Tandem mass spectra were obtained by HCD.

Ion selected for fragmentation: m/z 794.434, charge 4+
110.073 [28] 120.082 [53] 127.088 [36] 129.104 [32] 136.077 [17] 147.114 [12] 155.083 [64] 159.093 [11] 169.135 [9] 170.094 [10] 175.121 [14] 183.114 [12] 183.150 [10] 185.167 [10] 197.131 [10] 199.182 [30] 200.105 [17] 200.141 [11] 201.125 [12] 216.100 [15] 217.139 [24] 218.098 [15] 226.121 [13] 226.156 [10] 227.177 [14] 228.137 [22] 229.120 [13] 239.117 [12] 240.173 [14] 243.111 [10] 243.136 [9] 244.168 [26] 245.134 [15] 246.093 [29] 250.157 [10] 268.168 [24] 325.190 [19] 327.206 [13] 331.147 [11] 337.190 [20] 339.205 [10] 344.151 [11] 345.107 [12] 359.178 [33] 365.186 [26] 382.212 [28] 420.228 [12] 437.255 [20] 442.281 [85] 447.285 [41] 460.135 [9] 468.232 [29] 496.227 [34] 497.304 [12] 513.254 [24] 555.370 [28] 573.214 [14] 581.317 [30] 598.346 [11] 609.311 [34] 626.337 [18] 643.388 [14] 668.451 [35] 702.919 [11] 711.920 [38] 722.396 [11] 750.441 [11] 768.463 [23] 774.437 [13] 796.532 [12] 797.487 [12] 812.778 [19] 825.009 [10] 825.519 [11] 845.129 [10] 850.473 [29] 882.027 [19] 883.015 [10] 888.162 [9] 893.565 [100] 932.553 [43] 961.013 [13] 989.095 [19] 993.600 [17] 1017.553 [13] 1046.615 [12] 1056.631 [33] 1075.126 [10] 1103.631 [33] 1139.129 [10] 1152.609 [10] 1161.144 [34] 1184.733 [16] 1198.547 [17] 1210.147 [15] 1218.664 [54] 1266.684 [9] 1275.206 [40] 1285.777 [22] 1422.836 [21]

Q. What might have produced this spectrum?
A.
* GPLNMILDDGGDLTNLIHTKYPQLLPGIR: secure

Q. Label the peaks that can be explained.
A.
175.121,y1
442.281,y4
555.370,y5
668.451,y6
893.565,y8
447.285,y8++
1056.631,y9
1184.733,y10
1285.777,y11
643.388,y11++
1422.836,y12
711.920,y12++
768.463,y13++
825.009,y14++
882.027,y15++
932.553,y16++
989.095,y17++
1046.615,y18++
1075.126,y19++
1103.631,y20++
1161.144,y21++
774.437,y21+++
1218.664,y22++
812.778,y22+++
1275.206,y23++
850.473,y23+++
888.162,y24+++
155.083,b2
268.168,b3
382.212,b4
513.254,b5
626.337,b6
1198.547,b12
702.919,y12-H2O++
1210.147,y22-NH3++
1266.684,y23-NH3++
250.157,b3-H2O
365.186,b4-NH3
496.227,b5-NH3
609.311,b6-NH3
722.396,b7-NH3
127.088,a2
240.173,a3
598.346,a6
199.182,internal-IL-CO
200.141,internal-LN-CO
201.125,internal-LD-CO
216.100,internal-TN
217.139,internal-MI-CO
218.098,internal-NM-CO
226.121,internal-PQ
227.177,internal-IL
228.137,internal-LN
229.120,internal-LD
239.117,internal-HT
245.134,internal-MI
246.093,internal-NM
325.190,internal-PLN
339.205,internal-PQL
344.151,internal-LDD
345.107,internal-DDGG
359.178,internal-LNM
110.073,immonium H
136.077,immonium Y

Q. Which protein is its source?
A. Adenosylhomocysteinase (AHCY, P23526), residues 123 to 151.

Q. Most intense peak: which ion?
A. m/z 893.565 is assigned as y8, that is, the last 8 residues (PQLLPGIR), charge 1+.

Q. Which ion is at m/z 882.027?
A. m/z 882.027 is labelled y15++, which refers to the last 15 residues (NLIHTKYPQLLPGIR), charge 2+.